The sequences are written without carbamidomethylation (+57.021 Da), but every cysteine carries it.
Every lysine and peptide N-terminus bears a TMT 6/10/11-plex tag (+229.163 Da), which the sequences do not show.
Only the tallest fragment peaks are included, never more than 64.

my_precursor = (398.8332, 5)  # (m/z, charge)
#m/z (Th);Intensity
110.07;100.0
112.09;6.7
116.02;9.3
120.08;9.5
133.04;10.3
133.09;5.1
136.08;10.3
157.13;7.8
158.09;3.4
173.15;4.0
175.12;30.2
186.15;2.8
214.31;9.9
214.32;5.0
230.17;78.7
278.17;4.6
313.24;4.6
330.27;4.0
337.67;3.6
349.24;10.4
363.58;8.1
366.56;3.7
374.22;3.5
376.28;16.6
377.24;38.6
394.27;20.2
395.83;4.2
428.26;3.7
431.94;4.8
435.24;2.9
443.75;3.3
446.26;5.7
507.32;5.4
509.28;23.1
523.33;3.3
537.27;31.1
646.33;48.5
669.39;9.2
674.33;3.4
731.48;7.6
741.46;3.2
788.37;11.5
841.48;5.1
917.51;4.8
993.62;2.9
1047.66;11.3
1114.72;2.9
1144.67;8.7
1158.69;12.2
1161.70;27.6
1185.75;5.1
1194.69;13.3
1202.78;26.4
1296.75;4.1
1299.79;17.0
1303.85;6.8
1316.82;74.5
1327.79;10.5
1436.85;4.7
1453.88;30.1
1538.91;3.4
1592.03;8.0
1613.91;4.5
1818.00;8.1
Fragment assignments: 175.12 [y1]; 374.22 [y3]; 731.48 [y4]; 363.58 [y5 3+]; 1202.78 [y6]; 1316.82 [y7]; 1453.88 [y8]; 1613.91 [y9]; 377.24 [b1]; 537.27 [b2]; 674.33 [b3]; 337.67 [b3 2+]; 788.37 [b4]; 158.09 [y1-NH3]; 1185.75 [y6-NH3]; 1299.79 [y7-NH3]; 1436.85 [y8-NH3]; 349.24 [a1]; 509.28 [a2]; 646.33 [a3]; 110.07 [immonium H]; 112.09 [immonium R-NH3]; 120.08 [immonium F]; 133.04 [immonium C(cam)]; 230.17 [tag ion]
Putative IDs:
1. FCHNNKKAQR	99%
Modified residues: only the fixed ones
Elemental formula: C78[13C]12H147N24[15N]3O21S
Calculated mass: 1989.1299 Da
Precursor error: -0.2 ppm
Bond coverage: 8 of 9
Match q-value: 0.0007
From protein: Eukaryotic translation initiation factor 5 (EIF5, P55010)
Location: 303-312
Measured neutral mass: 1989.130 Da

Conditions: Sample from Homo sapiens. Experimental condition: strain: iPSC line with NKX2-1 GFP and SFTPC tdTomato reporters; material: iPSC-derived alveolar epithelial type 2 cells; genotype: doxycycline-inducible KRAS G12D in AAVS1; extract: whole proteome; tmt mix: doxycycline vs vehicle. Proteins were proteolysed with trypsin. The instrument used was Q Exactive HF-X. Fragments with a clear isotope pattern were recalculated as singly charged ions.